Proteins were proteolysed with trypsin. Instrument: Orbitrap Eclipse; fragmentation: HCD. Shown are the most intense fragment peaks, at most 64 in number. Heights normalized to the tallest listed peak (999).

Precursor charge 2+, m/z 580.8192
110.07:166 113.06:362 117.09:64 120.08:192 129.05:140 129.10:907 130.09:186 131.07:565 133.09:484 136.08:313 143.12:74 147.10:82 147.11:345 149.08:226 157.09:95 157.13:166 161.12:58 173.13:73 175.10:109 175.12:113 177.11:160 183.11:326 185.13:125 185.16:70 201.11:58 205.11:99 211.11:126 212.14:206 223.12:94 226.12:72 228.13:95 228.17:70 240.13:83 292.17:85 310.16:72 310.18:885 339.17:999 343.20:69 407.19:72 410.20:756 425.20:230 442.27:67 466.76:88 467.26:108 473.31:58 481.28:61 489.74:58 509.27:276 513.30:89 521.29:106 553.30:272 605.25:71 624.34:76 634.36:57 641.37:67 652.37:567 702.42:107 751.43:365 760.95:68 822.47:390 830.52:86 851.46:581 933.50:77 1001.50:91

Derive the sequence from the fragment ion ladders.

The precursor's neutral mass is 1159.624 Da, given m/z 580.8192 and charge 2+.

y ions: C-terminus first, starting mass water plus a proton (19.018):
y1 147.11: +128.09 = K
y2 310.18: +163.07 = Y
y3 425.20: +115.02 = D
y4 553.30: +128.10 = K
y5 652.37: +99.07 = V
y6 751.43: +99.06 = V
y7 822.47: +71.04 = A
What is left from the last y ion to MH+: 338.16 = a gap (residues unknown)

The b series is read from the N-terminus and starts from a proton (1.007):
b? 211.11: +210.10 = a gap (residues unknown)
b? 339.17: +128.06 = Q
b? 410.20: +71.03 = A
b? 509.27: +99.07 = V
b? 851.46: +342.19 = a gap consistent with R + W
What is left from the last b ion to MH+ less water: 291.16 = a gap consistent with K + Y

What the steps support is {210.10}QAVVKDYK; they leave the rest open.

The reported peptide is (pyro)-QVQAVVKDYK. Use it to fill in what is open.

210.10: (pyro)-QV, 210.100 by calculation
Its calculated mass is 1159.624 Da, and the precursor gives 1159.624.

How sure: 99%
Annotation: y1-H2O+ (129.10) | y1-NH3+ (130.09) | imm Y (136.08) | y1+ (147.11) | a2+ (183.11) | b2+ (211.11) | internal VQ (228.13) | internal VK (228.17) | y2-H2O+ (292.17) | y2+ (310.18) | b3+ (339.17) | internal VKD (343.20) | y3-H2O+ (407.19) | b4+ (410.20) | y3+ (425.20) | internal VVKD (442.27) | y8-H2O++ (466.76) | y8-NH3++ (467.26) | a5+ (481.28) | b5+ (509.27) | y4+ (553.30) | y5-H2O+ (634.36) | y5+ (652.37) | y6+ (751.43) | y7+ (822.47) | b8+ (851.46) | y8-NH3+ (933.50)